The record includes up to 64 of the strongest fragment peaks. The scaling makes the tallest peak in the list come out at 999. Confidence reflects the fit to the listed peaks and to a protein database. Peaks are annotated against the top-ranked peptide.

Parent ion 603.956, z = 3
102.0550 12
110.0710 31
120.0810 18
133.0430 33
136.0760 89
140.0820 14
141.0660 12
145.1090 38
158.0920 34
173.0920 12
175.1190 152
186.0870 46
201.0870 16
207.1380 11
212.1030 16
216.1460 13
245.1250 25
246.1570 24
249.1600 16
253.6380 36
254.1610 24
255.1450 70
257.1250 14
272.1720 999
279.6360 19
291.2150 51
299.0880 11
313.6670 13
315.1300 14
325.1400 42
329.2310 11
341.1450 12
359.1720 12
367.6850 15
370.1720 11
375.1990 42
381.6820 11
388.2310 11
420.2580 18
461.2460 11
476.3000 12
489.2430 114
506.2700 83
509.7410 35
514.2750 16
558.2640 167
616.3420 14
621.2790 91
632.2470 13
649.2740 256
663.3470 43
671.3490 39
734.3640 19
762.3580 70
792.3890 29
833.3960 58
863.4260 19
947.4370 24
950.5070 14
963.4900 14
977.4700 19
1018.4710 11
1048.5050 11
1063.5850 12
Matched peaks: {"immonium E": 102.0550, "immonium C(cam)": 133.0430, "immonium Y": 136.0760, "whole tag": 145.1090, "y_1-NH3+": 158.0920, "internal AE-CO": 173.0920, "y_1+": 175.1190, "internal AN": 186.0870, "internal AE": 201.0870, "b_1+": 246.1570, "y_2-H2O+": 254.1610, "y_2-NH3+": 255.1450, "internal ANA": 257.1250, "y_2+": 272.1720, "internal NAE": 315.1300, "y_3-NH3+": 370.1720, "b_2+": 375.1990, "a_3+": 461.2460, "b_3+": 489.2430, "a_4+": 621.2790, "b_4-NH3+": 632.2470, "b_4+": 649.2740, "y_5+": 663.3470, "a_5+": 734.3640, "b_5+": 762.3580, "y_6+": 792.3890, "b_6+": 833.3960, "y_7+": 863.4260, "b_7+": 947.4370, "y_8+": 977.4700, "b_8+": 1018.4710, "y_9+": 1048.5050}
Best match: (itraq4)-TENC(cam)IANAEYIDPR
Probability: 99%
Molecular formula: C73[13C]3H120N21[15N]O27S; Matched intensity: 75%; Backbone bonds with an ion: 11 of 13; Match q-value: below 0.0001; Protein match: Ecto-ADP-ribosyltransferase 3 (Art3, Q8R2G4); Position in protein: 263-276; Species: Mus musculus; Observed mass: 1808.846 Da; Order not shown by the fragments: Y10-D12

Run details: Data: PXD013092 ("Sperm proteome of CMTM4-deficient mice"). The sample originates from Mus musculus. Conditions of this sample: material: sperm; itraq mix: Cmtm4 knockout and wild type. The protease here was trypsin. Data were collected on Q Exactive.